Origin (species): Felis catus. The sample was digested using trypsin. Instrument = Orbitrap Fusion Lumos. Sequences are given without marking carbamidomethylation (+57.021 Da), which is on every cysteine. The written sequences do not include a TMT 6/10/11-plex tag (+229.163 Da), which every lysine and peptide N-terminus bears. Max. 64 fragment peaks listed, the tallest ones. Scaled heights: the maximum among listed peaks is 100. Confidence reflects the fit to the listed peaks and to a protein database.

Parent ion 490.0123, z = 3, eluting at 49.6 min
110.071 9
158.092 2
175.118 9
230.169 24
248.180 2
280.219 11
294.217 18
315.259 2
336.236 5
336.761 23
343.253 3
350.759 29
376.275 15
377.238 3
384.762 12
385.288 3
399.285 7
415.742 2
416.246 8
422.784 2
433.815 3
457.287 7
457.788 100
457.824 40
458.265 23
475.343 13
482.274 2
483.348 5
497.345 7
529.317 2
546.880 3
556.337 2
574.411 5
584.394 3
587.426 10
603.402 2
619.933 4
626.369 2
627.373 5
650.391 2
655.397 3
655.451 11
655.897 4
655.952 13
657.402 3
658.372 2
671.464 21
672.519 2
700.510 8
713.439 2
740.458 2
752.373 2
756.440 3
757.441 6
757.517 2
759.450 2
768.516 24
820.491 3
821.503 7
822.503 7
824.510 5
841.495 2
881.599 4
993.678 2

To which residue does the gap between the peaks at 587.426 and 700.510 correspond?
Spacing 113.084 -> leucine or isoleucine (L/I), residue mass 113.084.

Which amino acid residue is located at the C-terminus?
Lysine, i.e. K.

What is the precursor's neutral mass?
Subtract 1.00728 from the m/z and multiply the result by 3: 1467.015 Da.

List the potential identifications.
KLPPVVK
Match confidence: secure, 99%

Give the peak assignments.
230.169 tag ion | 294.217 b1^2 | 336.236 y4^2 | 350.759 b2^2 | 376.275 y1 | 384.762 y5^2 | 399.285 b3^2 | 475.343 y2 | 497.345 b5^2 | 546.880 b6^2 | 574.411 y3 | 587.426 b1 | 671.464 y4 | 672.519 a2 | 700.510 b2 | 768.516 y5 | 881.599 y6 | 993.678 b5

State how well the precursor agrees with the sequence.
m/z (calc) = 490.0125; error = -0.4 ppm.

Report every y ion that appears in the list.
y1, y2, y3, y4, y5 and y6.